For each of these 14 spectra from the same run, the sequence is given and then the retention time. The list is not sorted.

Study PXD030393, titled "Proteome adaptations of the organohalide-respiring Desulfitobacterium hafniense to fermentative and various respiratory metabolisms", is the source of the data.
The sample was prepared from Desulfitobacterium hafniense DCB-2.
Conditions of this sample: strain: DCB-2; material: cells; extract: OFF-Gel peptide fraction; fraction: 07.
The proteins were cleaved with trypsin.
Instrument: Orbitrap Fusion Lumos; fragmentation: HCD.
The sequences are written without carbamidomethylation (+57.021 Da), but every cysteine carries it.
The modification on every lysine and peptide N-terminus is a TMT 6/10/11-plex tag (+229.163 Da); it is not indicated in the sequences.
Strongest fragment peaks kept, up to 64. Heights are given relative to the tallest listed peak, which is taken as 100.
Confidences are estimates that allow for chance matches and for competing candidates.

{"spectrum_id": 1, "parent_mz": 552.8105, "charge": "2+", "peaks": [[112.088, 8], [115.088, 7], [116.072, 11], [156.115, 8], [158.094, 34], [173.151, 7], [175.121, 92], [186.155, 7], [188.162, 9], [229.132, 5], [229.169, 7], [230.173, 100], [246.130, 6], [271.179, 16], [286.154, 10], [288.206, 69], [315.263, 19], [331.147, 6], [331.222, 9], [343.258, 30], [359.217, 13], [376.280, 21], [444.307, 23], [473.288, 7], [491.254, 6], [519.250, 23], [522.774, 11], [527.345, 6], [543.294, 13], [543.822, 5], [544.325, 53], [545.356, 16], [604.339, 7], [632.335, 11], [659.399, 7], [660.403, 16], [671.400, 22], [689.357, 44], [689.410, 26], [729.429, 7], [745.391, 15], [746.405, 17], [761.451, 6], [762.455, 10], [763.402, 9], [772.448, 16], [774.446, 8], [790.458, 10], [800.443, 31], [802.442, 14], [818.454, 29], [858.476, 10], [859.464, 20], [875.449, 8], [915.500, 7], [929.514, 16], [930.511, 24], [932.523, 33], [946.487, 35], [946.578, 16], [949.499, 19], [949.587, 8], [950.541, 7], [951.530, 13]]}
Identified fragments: 112.088 [immonium R-NH3], 158.094 [y(1)-NH3], 175.121 [y(1)], 229.132 [y(2)-NH3], 230.173 [whole tag], 286.154 [y(3)-NH3], 331.147 [CIG internal], 331.222 [a(1)], 359.217 [b(1)], 473.288 [y(5)], 491.254 [a(2)], 519.250 [b(2)], 604.339 [a(3)], 632.335 [b(3)], 689.357 [b(4)], 746.405 [y(7)], 774.446 [a(5)], 802.442 [b(5)], 859.464 [b(6)]
Candidate sequences:
1. ECIGLGAR (firm)
RT: 64.1 min

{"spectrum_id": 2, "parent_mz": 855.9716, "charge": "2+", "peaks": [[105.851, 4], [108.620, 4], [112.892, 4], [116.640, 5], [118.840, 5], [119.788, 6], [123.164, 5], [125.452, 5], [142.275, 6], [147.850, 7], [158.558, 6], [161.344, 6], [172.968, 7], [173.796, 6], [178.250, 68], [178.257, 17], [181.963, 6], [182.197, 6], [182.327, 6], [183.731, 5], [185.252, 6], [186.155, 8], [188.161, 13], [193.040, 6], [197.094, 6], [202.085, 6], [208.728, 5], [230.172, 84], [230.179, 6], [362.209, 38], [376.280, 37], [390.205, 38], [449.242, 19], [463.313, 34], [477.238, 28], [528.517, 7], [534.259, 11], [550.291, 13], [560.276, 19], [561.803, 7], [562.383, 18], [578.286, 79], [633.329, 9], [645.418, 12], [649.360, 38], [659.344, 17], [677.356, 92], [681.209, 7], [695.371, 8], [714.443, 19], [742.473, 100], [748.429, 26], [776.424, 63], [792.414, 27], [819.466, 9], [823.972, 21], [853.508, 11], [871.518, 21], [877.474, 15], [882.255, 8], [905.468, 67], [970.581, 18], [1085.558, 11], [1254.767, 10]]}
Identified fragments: 230.172 [whole tag], 362.209 [a(1)], 376.280 [y(1)], 390.205 [b(1)], 449.242 [a(2)], 463.313 [y(2)], 477.238 [b(2)], 550.291 [a(3)], 560.276 [b(3)-H2O], 562.383 [y(3)], 578.286 [b(3)], 645.418 [y(4)-CH4SO], 649.360 [a(4)], 659.344 [b(4)-H2O], 677.356 [b(4)], 742.473 [y(5)-CH4SO], 748.429 [a(5)], 776.424 [b(5)], 823.972 [precursor-CH4SO²⁺], 871.518 [y(6)-CH4SO], 877.474 [a(6)], 905.468 [b(6)], 970.581 [y(7)-CH4SO], 1085.558 [b(8)-CH4SO]
Candidate sequences:
1. CSTVVEPM(+15.99)VSK (firm)
RT: 69.0 min

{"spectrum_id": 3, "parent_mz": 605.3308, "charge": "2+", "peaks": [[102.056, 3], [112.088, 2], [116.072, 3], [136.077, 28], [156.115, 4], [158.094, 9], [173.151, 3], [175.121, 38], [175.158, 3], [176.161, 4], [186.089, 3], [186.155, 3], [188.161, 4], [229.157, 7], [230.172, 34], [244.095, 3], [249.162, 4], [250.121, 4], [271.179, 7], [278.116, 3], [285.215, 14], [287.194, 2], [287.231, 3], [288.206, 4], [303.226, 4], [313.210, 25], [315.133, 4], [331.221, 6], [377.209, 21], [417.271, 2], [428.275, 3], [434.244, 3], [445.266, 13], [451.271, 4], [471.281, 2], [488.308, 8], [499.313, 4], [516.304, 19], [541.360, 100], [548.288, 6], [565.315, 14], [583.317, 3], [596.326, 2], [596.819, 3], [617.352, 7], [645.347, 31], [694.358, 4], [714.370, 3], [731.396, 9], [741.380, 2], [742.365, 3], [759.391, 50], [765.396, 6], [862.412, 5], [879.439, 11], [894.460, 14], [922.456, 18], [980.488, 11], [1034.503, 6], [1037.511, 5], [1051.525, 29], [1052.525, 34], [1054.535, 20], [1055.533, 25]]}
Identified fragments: 102.056 [immonium E], 112.088 [immonium R-NH3], 136.077 [immonium Y], 158.094 [y(1)-NH3], 175.121 [y(1)], 186.089 [NA internal], 230.172 [whole tag], 244.095 [EN internal], 250.121 [NY-CO internal], 271.179 [y(2)-NH3], 278.116 [NY internal], 288.206 [y(2)], 303.226 [a(1)], 315.133 [NAE internal], 331.221 [b(1)], 417.271 [a(2)], 434.244 [y(3)-NH3], 445.266 [b(2)], 451.271 [y(3)], 488.308 [a(3)], 516.304 [b(3)], 548.288 [y(4)-NH3], 565.315 [y(4)], 596.326 [precursor-H2O²⁺], 596.819 [precursor-NH3²⁺], 617.352 [a(4)], 645.347 [b(4)], 694.358 [y(5)], 731.396 [a(5)], 741.380 [b(5)-H2O], 742.365 [b(5)-NH3], 759.391 [b(5)], 765.396 [y(6)], 862.412 [y(7)-NH3], 879.439 [y(7)], 894.460 [a(6)], 922.456 [b(6)]
Candidate sequences:
1. TNAENYLR (firm)
RT: 62.4 min

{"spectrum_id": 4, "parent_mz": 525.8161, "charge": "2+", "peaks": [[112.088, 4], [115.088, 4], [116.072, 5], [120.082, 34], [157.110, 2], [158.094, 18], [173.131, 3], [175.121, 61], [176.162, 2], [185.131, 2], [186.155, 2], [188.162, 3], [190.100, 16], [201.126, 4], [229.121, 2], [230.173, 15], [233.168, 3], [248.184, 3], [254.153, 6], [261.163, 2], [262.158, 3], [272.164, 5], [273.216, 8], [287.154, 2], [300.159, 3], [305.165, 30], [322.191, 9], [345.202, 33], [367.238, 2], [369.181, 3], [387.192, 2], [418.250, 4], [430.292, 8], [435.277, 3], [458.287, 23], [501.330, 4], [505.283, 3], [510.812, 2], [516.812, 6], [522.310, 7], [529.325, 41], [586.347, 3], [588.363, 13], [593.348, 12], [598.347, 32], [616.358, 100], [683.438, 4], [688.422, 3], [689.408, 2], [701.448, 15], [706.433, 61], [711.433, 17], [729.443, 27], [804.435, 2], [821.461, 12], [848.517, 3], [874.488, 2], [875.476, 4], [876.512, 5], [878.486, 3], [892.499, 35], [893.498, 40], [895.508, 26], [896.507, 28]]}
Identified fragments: 112.088 [immonium R-NH3], 120.082 [immonium F], 157.110 [y(1)-H2O], 158.094 [y(1)-NH3], 173.131 [SI-CO internal], 175.121 [y(1)], 185.131 [LA internal], 201.126 [SI internal], 230.173 [whole tag], 233.168 [IF-CO internal], 254.153 [LAS-H2O internal], 261.163 [IF internal], 272.164 [LAS internal], 305.165 [y(2)-NH3], 322.191 [y(2)], 345.202 [b(1)], 418.250 [y(3)-NH3], 430.292 [a(2)], 435.277 [y(3)], 458.287 [b(2)], 501.330 [a(3)], 505.283 [y(4)-NH3], 516.812 [precursor-H2O²⁺], 522.310 [y(4)], 529.325 [b(3)], 588.363 [a(4)], 593.348 [y(5)], 598.347 [b(4)-H2O], 616.358 [b(4)], 688.422 [y(6)-H2O], 689.408 [y(6)-NH3], 701.448 [a(5)], 706.433 [y(6)], 711.433 [b(5)-H2O], 729.443 [b(5)], 848.517 [a(6)], 876.512 [b(6)]
Candidate sequences:
1. DLASIFR (firm)
RT: 95.4 min

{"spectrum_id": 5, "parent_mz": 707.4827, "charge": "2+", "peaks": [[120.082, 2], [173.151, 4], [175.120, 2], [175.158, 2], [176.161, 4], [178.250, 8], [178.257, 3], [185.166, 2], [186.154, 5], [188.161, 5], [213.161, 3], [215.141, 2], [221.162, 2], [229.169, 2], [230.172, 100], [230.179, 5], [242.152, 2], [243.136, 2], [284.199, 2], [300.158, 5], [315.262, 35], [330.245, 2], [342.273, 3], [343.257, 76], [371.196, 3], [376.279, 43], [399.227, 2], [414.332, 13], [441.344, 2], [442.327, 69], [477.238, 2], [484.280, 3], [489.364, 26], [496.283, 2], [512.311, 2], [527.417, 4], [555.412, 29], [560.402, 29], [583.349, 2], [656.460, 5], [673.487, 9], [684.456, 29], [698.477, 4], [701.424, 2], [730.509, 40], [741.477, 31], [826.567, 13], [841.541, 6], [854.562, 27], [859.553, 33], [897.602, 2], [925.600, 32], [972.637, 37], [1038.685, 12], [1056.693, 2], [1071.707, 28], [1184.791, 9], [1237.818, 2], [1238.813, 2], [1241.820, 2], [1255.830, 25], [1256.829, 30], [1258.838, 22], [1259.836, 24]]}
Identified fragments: 185.166 [VI-CO internal], 213.161 [VI internal], 215.141 [IE-CO internal], 230.172 [whole tag], 242.152 [GLA internal], 243.136 [IE internal], 300.158 [IEG internal], 315.262 [a(1)], 343.257 [b(1)], 371.196 [EGLA internal], 376.279 [y(1)], 399.227 [VIEG internal], 414.332 [a(2)], 442.327 [b(2)], 489.364 [y(2)], 527.417 [a(3)], 555.412 [b(3)], 560.402 [y(3)], 656.460 [y(4)-NH3], 673.487 [y(4)], 684.456 [b(4)], 698.477 [precursor-H2O²⁺], 730.509 [y(5)], 741.477 [b(5)], 826.567 [a(6)], 841.541 [y(6)-H2O], 854.562 [b(6)], 859.553 [y(6)], 897.602 [a(7)], 925.600 [b(7)], 972.637 [y(7)], 1038.685 [b(8)], 1071.707 [y(8)]
Candidate sequences:
1. LVIEGLALK (firm)
RT: 109.9 min

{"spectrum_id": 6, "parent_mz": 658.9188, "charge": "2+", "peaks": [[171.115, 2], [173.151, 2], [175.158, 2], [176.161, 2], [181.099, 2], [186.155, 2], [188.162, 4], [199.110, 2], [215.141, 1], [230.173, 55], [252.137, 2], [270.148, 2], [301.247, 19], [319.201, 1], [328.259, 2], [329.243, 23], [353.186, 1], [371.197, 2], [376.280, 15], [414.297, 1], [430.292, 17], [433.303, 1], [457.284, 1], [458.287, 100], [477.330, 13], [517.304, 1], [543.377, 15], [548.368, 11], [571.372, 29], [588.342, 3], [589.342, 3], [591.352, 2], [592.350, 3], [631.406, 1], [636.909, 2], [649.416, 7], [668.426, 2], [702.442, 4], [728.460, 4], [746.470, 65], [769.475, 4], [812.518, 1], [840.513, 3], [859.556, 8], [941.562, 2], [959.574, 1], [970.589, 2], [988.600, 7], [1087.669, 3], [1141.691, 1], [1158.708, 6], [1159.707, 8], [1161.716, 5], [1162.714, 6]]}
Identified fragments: 171.115 [PT-CO internal], 181.099 [PT-H2O internal], 199.110 [PT internal], 230.173 [whole tag], 252.137 [PTA-H2O internal], 270.148 [PTA internal], 301.247 [a(1)], 329.243 [b(1)], 371.197 [PTAT internal], 376.280 [y(1)], 430.292 [a(2)], 458.287 [b(2)], 477.330 [y(2)], 543.377 [a(3)], 548.368 [y(3)], 571.372 [b(3)], 631.406 [y(4)-H2O], 649.416 [y(4)], 668.426 [b(4)], 728.460 [y(5)-H2O], 746.470 [y(5)], 769.475 [b(5)], 812.518 [a(6)], 840.513 [b(6)], 859.556 [y(6)], 941.562 [b(7)], 970.589 [y(7)-H2O], 988.600 [y(7)]
Candidate sequences:
1. VEIPTATK (firm)
RT: 78.1 min

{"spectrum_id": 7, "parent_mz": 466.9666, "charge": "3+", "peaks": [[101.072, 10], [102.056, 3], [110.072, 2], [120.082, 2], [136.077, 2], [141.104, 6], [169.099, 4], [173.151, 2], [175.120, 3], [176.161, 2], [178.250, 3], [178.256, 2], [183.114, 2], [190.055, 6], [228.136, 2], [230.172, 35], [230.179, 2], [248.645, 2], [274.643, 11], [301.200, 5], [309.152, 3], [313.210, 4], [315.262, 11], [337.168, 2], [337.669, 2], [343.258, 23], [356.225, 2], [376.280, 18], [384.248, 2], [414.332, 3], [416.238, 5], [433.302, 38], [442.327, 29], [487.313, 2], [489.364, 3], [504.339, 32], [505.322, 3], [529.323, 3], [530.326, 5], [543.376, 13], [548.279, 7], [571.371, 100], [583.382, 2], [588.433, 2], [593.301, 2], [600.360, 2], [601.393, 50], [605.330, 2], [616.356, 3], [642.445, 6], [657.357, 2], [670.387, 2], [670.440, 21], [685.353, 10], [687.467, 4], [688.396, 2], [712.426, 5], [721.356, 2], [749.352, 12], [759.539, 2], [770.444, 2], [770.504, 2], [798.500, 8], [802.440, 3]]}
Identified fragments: 101.072 [immonium Q], 102.056 [immonium E], 141.104 [PA-CO internal], 169.099 [PA internal], 228.136 [VQ internal], 230.172 [whole tag], 301.200 [y(4)²⁺], 315.262 [a(1)], 343.258 [b(1)], 376.280 [y(1)], 414.332 [a(2)], 433.302 [y(2)], 442.327 [b(2)], 487.313 [y(3)-NH3], 504.339 [y(3)], 543.376 [a(3)], 571.371 [b(3)], 583.382 [y(4)-H2O], 601.393 [y(4)], 642.445 [a(4)], 670.440 [b(4)], 712.426 [y(5)-NH3], 770.504 [a(5)], 798.500 [b(5)]
Candidate sequences:
1. IVEVQPAGK (firm)
RT: 75.8 min

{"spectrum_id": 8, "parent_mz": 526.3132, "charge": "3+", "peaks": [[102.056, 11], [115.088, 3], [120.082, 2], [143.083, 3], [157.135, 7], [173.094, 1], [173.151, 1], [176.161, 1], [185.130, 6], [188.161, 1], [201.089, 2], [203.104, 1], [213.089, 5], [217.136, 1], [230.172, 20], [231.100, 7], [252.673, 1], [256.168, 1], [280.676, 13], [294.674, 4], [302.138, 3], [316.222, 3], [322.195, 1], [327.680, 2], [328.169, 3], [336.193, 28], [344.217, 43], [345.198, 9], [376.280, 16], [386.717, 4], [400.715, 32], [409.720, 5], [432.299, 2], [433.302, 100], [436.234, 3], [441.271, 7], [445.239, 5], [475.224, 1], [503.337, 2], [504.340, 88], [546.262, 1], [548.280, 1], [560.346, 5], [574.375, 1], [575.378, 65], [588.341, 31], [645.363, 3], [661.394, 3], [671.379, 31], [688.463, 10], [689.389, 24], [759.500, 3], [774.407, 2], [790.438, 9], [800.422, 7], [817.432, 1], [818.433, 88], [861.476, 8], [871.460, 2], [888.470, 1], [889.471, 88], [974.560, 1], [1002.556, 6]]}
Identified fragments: 102.056 [immonium E], 115.088 [AA-CO internal], 120.082 [immonium F], 143.083 [AA internal], 157.135 [AL-CO internal], 173.094 [EA-CO internal], 185.130 [AL internal], 201.089 [EA internal], 203.104 [TE-CO internal], 213.089 [TE-H2O internal], 230.172 [whole tag], 231.100 [TE internal], 252.673 [y(3)²⁺], 256.168 [ALA internal], 302.138 [TEA internal], 316.222 [a(1)], 344.217 [b(1)], 376.280 [y(1)], 433.302 [y(2)], 441.271 [b(2)], 475.224 [PFTE internal], 504.340 [y(3)], 546.262 [PFTEA internal], 560.346 [a(3)], 575.378 [y(4)], 588.341 [b(3)], 661.394 [a(4)], 671.379 [b(4)-H2O], 688.463 [y(5)], 689.389 [b(4)], 759.500 [y(6)], 790.438 [a(5)], 800.422 [b(5)-H2O], 818.433 [b(5)], 861.476 [a(6)], 871.460 [b(6)-H2O], 889.471 [b(6)], 974.560 [a(7)], 1002.556 [b(7)]
Candidate sequences:
1. NPFTEALAAGK (firm)
RT: 96.0 min

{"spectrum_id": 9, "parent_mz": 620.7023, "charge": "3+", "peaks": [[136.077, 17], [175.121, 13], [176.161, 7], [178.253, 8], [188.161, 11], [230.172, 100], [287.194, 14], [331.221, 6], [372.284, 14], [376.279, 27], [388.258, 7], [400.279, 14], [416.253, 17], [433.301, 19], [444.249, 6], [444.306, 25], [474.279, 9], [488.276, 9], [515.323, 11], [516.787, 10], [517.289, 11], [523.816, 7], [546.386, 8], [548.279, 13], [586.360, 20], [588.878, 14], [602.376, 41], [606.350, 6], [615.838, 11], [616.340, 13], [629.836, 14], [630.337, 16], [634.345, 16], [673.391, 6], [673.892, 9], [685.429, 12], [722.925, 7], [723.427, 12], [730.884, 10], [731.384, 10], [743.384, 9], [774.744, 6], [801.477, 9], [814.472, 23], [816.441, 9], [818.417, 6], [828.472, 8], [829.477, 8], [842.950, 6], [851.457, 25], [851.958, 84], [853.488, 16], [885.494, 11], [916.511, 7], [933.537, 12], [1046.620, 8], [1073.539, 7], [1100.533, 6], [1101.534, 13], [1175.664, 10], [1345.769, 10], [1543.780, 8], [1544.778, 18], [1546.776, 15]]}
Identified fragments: 175.121 [y(1)], 230.172 [whole tag], 388.258 [a(1)], 416.253 [b(1)], 515.323 [b(2)], 523.816 [y(7)²⁺], 586.360 [b(3)], 673.391 [y(10)²⁺], 673.892 [y(10)²⁺ isotope], 685.429 [b(4)], 722.925 [y(11)²⁺], 723.427 [y(11)²⁺ isotope], 814.472 [b(5)], 829.477 [y(5)-NH3], 916.511 [y(6)-NH3], 933.537 [y(6)], 1046.620 [y(7)], 1175.664 [y(8)], 1345.769 [y(10)]
Candidate sequences:
1. WVAVELSAENKR (firm)
RT: 85.8 min

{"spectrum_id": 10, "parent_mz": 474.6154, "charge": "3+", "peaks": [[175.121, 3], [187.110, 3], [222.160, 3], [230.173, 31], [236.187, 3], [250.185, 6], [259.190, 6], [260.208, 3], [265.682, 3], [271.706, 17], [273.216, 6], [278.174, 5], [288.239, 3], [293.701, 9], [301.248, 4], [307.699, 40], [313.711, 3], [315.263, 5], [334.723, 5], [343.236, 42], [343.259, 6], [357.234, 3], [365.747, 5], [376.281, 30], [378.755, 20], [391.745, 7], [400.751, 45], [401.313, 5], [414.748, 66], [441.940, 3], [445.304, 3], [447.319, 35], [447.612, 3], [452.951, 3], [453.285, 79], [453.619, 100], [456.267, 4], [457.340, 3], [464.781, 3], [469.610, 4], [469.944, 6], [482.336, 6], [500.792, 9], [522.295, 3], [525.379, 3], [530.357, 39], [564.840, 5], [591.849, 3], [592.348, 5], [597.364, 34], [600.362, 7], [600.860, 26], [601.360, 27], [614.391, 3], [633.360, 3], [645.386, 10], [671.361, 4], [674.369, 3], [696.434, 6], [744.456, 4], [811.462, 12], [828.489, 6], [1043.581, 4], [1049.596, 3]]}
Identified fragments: 230.173 [whole tag], 250.185 [b(2)²⁺], 307.699 [b(3)²⁺], 315.263 [a(1)], 343.259 [b(1)], 357.234 [b(4)²⁺], 376.281 [y(1)], 414.748 [b(5)²⁺], 447.319 [y(2)], 453.285 [precursor-CH4SO³⁺], 453.619 [precursor-CH4SO³⁺ isotope], 482.336 [b(2)-NH3], 530.357 [y(3)-CH4SO], 597.364 [b(3)-NH3], 614.391 [b(3)], 645.386 [y(4)-CH4SO], 696.434 [b(4)-NH3], 744.456 [y(5)-CH4SO], 811.462 [b(5)-NH3], 828.489 [b(5)]
Candidate sequences:
1. IRDVDM(+15.99)AK (firm)
RT: 57.6 min

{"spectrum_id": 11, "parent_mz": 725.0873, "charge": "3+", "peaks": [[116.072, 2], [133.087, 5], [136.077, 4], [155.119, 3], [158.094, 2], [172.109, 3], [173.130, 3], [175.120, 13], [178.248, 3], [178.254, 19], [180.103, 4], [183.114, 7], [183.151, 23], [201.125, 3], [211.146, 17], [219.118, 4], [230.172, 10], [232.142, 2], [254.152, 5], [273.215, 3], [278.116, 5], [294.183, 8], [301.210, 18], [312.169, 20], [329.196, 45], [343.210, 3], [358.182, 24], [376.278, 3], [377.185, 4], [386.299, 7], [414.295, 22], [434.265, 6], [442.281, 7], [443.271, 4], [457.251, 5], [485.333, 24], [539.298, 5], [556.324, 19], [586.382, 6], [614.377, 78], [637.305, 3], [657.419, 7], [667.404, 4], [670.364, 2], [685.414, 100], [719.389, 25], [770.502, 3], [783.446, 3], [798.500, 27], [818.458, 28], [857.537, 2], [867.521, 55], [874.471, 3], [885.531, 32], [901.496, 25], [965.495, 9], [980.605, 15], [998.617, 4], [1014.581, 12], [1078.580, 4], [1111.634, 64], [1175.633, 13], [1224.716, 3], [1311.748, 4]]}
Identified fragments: 136.077 [immonium Y], 158.094 [y(1)-NH3], 173.130 [IS-CO internal], 175.120 [y(1)], 183.114 [IS-H2O internal], 183.151 [LP-CO internal], 201.125 [IS internal], 211.146 [LP internal], 230.172 [whole tag], 232.142 [y(2)], 273.215 [a(1)], 278.116 [YN internal], 301.210 [b(1)], 312.169 [y(3)-NH3], 329.196 [y(3)], 358.182 [PLM(+15.99) internal], 377.185 [VYN internal], 386.299 [a(2)], 414.295 [b(2)], 442.281 [y(4)], 457.251 [PLM(+15.99)V internal], 485.333 [b(3)], 539.298 [y(5)-NH3], 556.324 [y(5)], 586.382 [a(4)], 614.377 [b(4)], 657.419 [a(5)], 667.404 [b(5)-H2O], 685.414 [b(5)], 719.389 [y(6)], 770.502 [a(6)], 798.500 [b(6)], 818.458 [y(7)], 857.537 [a(7)], 867.521 [b(7)-H2O], 885.531 [b(7)], 901.496 [y(8)-CH4SO], 965.495 [y(8)], 980.605 [b(8)-H2O], 998.617 [b(8)], 1014.581 [y(9)-CH4SO], 1078.580 [y(9)], 1111.634 [y(10)-CH4SO], 1175.633 [y(10)], 1224.716 [y(11)-CH4SO], 1311.748 [y(12)-CH4SO]
Candidate sequences:
1. AIAEAISLPLM(+15.99)VYNIPGR (firm)
RT: 119.8 min

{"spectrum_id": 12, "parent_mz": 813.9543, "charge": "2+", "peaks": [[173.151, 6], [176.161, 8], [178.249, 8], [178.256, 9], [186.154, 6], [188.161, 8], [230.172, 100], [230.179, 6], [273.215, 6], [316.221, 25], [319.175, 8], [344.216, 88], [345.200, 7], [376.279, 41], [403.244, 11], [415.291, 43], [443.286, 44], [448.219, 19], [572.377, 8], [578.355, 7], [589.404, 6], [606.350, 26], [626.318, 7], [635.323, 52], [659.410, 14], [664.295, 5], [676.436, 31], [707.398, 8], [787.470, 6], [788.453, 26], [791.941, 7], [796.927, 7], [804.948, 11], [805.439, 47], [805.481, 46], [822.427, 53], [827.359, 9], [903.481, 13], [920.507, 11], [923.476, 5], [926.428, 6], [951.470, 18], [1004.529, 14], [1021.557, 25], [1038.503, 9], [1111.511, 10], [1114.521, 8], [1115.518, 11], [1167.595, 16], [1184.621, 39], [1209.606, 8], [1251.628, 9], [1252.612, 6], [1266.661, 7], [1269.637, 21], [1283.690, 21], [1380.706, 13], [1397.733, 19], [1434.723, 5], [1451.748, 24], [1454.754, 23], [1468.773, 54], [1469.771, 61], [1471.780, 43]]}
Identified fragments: 230.172 [whole tag], 316.221 [a(1)], 344.216 [b(1)], 376.279 [y(1)], 403.244 [y(5)²⁺], 415.291 [a(2)], 443.286 [b(2)], 572.377 [y(3)-NH3], 578.355 [a(3)], 589.404 [y(3)], 606.350 [b(3)], 626.318 [b(9)²⁺], 659.410 [y(4)-NH3], 676.436 [y(4)], 707.398 [b(4)], 787.470 [y(5)-H2O], 788.453 [y(5)-NH3], 804.948 [precursor-H2O²⁺], 805.439 [precursor-NH3²⁺], 805.481 [y(5)], 822.427 [b(5)], 903.481 [y(6)-NH3], 920.507 [y(6)], 923.476 [a(6)], 951.470 [b(6)], 1004.529 [y(7)-NH3], 1021.557 [y(7)], 1038.503 [b(7)], 1167.595 [y(8)-NH3], 1184.621 [y(8)], 1251.628 [b(9)], 1266.661 [y(9)-NH3], 1283.690 [y(9)]
Candidate sequences:
1. NVYTDESGRK (firm)
RT: 52.5 min

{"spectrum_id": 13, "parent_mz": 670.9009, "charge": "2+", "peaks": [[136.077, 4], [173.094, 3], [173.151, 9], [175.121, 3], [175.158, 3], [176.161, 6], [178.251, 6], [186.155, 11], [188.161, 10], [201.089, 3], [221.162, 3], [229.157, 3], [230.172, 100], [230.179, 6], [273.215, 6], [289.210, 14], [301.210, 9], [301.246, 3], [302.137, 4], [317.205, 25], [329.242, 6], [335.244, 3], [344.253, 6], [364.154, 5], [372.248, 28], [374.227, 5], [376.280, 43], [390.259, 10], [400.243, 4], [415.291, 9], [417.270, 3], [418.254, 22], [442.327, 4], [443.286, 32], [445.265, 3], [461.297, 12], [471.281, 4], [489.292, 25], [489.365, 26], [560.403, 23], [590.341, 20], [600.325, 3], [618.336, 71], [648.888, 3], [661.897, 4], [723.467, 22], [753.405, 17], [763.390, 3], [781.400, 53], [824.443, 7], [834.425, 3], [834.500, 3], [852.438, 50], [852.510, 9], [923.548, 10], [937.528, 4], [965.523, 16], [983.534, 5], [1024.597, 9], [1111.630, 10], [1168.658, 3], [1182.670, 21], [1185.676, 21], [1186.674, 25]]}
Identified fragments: 136.077 [immonium Y], 173.094 [TA internal], 201.089 [AE internal], 230.172 [whole tag], 289.210 [a(1)], 302.137 [TAE internal], 317.205 [b(1)], 364.154 [AEY internal], 376.280 [y(1)], 390.259 [a(2)], 400.243 [b(2)-H2O], 418.254 [b(2)], 461.297 [a(3)], 471.281 [b(3)-H2O], 489.292 [b(3)], 489.365 [y(2)], 560.403 [y(3)], 590.341 [a(4)], 600.325 [b(4)-H2O], 618.336 [b(4)], 661.897 [precursor-H2O²⁺], 723.467 [y(4)], 753.405 [a(5)], 763.390 [b(5)-H2O], 781.400 [b(5)], 824.443 [a(6)], 834.425 [b(6)-H2O], 834.500 [y(5)-H2O], 852.438 [b(6)], 852.510 [y(5)], 923.548 [y(6)], 937.528 [a(7)], 965.523 [b(7)], 1024.597 [y(7)]
Candidate sequences:
1. STAEYALK (firm)
RT: 69.1 min

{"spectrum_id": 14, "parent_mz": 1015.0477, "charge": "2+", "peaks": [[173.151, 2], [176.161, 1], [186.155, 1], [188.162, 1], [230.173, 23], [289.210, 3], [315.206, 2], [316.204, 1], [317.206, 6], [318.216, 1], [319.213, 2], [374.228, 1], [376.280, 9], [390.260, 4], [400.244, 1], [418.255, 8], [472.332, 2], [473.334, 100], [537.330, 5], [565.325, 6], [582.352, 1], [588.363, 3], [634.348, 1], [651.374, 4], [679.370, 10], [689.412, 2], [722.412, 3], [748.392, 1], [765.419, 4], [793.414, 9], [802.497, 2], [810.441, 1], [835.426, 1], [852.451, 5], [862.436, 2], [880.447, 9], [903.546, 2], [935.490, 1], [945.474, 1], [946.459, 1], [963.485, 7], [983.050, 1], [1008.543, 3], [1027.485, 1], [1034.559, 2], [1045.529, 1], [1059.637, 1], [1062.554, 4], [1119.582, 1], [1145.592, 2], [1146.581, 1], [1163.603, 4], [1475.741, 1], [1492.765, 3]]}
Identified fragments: 230.173 [whole tag], 289.210 [a(1)], 317.206 [b(1)], 376.280 [y(1)], 390.260 [a(2)], 400.244 [b(2)-H2O], 418.255 [b(2)], 473.334 [y(2)], 537.330 [a(3)], 565.325 [b(3)], 588.363 [y(3)], 651.374 [a(4)], 679.370 [b(4)], 689.412 [y(4)], 765.419 [a(5)], 793.414 [b(5)], 802.497 [y(5)], 852.451 [a(6)], 862.436 [b(6)-H2O], 880.447 [b(6)], 903.546 [y(6)], 963.485 [b(7)-CH4SO], 983.050 [precursor-CH4SO²⁺], 1027.485 [b(7)], 1062.554 [b(8)-CH4SO], 1163.603 [b(9)-CH4SO], 1492.765 [b(12)-CH4SO]
Candidate sequences:
1. STFNNSM(+15.99)VTITDPK (firm)
RT: 78.0 min